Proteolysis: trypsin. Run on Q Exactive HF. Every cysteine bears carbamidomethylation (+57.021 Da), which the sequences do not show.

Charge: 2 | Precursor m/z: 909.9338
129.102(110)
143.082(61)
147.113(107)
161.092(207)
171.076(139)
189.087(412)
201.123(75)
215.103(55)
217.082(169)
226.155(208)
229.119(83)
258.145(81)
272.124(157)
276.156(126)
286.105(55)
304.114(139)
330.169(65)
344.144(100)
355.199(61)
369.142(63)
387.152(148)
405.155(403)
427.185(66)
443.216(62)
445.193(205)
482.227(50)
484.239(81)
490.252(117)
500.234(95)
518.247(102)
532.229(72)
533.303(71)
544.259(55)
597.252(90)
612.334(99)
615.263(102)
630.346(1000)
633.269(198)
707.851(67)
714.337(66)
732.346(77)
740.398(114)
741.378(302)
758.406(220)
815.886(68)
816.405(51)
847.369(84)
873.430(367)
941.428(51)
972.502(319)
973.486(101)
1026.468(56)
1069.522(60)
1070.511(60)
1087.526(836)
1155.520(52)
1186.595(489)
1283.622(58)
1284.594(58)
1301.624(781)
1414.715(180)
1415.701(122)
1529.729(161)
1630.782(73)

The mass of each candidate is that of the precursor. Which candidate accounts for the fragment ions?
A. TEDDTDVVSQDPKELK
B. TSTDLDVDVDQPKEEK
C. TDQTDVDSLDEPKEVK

B, peptide TSTDLDVDVDQPKEEK.

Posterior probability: 99%
Marked peaks: 129.102 is y1-H2O, 147.113 is y1, 161.092 is a2, 171.076 is b2-H2O, 189.087 is b2, 201.123 is int. DL-CO, 215.103 is int. DV, 217.082 is int. TD, 226.155 is int. PK, 229.119 is int. DL, 258.145 is y2-H2O, 272.124 is b3-H2O, 276.156 is y2, 286.105 is int. STD-H2O, 304.114 is int. STD, 330.169 is int. TDL, 344.144 is int. DLD, 355.199 is int. PKE, 387.152 is b4-H2O, 443.216 is int. DLDV, 445.193 is int. TDLD, 484.239 is int. PKEE, 490.252 is a5, 500.234 is b5-H2O, 518.247 is b5, 612.334 is y5-H2O, 615.263 is b6-H2O, 630.346 is y5, 633.269 is b6, 714.337 is b7-H2O, 732.346 is b7, 740.398 is y6-H2O, 741.378 is y6-NH3, 758.406 is y6, 815.886 is y14++, 847.369 is b8, 873.430 is y7, 972.502 is y8, 1069.522 is y9-H2O, 1070.511 is y9-NH3, 1087.526 is y9, 1186.595 is y10, 1283.622 is y11-H2O, 1284.594 is y11-NH3, 1301.624 is y11, 1414.715 is y12, 1529.729 is y13, 1630.782 is y14